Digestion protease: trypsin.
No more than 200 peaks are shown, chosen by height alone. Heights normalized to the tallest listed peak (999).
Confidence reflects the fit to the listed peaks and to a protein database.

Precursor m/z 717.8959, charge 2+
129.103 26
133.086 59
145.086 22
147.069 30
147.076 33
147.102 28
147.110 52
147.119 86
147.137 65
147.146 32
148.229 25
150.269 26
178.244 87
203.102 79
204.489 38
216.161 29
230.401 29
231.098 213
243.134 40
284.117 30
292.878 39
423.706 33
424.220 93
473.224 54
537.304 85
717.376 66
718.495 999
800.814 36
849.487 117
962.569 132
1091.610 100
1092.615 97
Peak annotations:
mz,ion
231.098,b2
962.569,y9
849.487,y8
1091.610,y10
1092.615,y10 isotope
424.220,y4
537.304,y5
203.102,a2
473.224,b4
147.110,y1
243.134,int. EI
129.103,y1-H2O
Matches:
1. TEIELAQILGYGK - 99%
PTMs: none
Error: +0.5 ppm
Matched intensity: 38%
Backbone bonds with an ion: 7 of 12
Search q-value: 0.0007
Stretches of unproven order: T1-E2, A6-I8, G10-G12